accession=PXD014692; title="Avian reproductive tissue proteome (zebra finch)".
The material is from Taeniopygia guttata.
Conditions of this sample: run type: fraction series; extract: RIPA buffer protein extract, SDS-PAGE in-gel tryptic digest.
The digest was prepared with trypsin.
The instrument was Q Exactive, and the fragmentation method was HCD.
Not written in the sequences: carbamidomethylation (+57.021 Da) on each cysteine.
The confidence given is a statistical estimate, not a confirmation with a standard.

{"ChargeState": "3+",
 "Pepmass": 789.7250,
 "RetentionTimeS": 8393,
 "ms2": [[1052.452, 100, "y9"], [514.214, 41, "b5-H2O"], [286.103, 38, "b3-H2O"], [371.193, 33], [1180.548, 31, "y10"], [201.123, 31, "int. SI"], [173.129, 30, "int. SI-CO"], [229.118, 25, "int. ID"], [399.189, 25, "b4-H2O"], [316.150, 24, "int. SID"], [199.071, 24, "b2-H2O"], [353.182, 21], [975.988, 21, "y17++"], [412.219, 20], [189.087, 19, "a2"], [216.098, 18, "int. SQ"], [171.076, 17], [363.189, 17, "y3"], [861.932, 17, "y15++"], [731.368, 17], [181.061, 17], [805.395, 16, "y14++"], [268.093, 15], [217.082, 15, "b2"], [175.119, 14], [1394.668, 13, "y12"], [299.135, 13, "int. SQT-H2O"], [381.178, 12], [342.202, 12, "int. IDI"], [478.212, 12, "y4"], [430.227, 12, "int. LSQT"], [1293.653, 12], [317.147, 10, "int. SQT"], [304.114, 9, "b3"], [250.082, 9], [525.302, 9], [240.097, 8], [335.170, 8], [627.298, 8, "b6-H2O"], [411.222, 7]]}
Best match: ESSIDILSQTIKPYNAEDSEK
Confidence: 99%
Formula: C101H163N25O40
Precursor mass error: +1.8 ppm
Explained intensity: 72%
Backbone bonds with an ion: 10 of 20
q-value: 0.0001
Protein's organism: Taeniopygia guttata
Order not shown by the fragments: E1-S2, D5-I6, S8-Q9, T10-I11, P13-E17, S19-K21